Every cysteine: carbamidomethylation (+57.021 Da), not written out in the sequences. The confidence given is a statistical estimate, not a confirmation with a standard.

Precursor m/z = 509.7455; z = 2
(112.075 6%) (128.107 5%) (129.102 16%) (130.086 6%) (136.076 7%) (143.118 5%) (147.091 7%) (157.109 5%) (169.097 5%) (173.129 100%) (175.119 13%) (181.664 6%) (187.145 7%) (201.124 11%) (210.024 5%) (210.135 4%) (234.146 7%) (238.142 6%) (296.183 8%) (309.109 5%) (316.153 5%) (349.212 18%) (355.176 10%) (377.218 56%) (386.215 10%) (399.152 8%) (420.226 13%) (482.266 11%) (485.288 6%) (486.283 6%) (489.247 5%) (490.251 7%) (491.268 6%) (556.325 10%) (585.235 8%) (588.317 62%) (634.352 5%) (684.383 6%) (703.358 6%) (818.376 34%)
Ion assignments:
mz,ion
234.15,y2 +SK
420.23,y3 +W
491.27,y4 +A
588.32,y5 +P
703.36,y6 +D
818.38,y7 +D
201.12,b2 +TV
316.15,b3 +D
129.10,y1-H2O
130.09,y1-NH3
173.13,a2
169.10,int PA
355.18,int PAW
399.15,int DDPA
Best hit: TVDDPAWSK [0.99]
Modifications: none
Molecular formula: C45H67N11O16
Calculated monoisotopic mass: 1017.4767 Da
Mass error: -0.3 ppm
Share of listed intensity explained: 55%
Protein's organism: Mycobacterium tuberculosis
Neutral mass: 1017.476 Da
Order not shown by the fragments: T1-V2, S8-K9

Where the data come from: The sample material stems from Mycobacterium tuberculosis H37Rv. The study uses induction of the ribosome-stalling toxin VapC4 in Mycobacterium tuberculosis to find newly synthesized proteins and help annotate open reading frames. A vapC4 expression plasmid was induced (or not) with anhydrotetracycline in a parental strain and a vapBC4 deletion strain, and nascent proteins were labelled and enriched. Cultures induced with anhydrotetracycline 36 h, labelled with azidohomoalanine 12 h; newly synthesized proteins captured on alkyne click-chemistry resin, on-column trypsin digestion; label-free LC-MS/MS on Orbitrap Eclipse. The protease used was trypsin. Data acquired on Orbitrap Eclipse.